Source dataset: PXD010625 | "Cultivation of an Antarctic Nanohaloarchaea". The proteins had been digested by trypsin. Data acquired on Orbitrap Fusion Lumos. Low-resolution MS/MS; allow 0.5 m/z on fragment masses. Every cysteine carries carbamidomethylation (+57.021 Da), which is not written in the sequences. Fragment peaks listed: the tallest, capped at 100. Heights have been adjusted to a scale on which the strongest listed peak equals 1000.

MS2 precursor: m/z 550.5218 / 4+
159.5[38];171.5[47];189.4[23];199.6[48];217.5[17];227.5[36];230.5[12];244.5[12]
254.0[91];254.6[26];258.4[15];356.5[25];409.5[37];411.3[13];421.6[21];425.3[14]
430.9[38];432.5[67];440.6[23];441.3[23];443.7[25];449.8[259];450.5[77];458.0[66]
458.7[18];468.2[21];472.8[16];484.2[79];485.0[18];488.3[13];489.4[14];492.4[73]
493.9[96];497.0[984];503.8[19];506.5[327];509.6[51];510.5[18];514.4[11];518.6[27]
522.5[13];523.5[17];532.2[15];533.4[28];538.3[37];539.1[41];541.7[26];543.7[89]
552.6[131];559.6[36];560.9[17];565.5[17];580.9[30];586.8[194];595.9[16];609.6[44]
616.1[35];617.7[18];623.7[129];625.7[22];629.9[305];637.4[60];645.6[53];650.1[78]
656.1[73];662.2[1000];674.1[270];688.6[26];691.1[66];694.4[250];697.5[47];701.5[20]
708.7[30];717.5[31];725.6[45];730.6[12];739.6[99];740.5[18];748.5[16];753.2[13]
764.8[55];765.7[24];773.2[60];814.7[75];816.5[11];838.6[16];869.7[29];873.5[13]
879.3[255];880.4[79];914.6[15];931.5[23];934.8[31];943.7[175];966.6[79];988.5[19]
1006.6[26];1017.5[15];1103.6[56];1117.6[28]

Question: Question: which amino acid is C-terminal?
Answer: R, arginine.

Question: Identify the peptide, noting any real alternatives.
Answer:
#1 ESPEEVIRLEHWGMPFSR	99%

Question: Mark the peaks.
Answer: 254.0: y4^2+ | 506.5: y4 | 543.7: y13^3+ | 586.8: y14^3+ | 637.4: y5 | 694.4: y6 | 814.7: y13^2+ | 879.3: y14^2+ | 943.7: y15^2+

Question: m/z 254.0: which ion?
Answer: The ion y4^2+ accounts for m/z 254.0: the last 4 residues (PFSR), charge 2+.

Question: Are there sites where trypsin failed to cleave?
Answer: 1 found, after R8.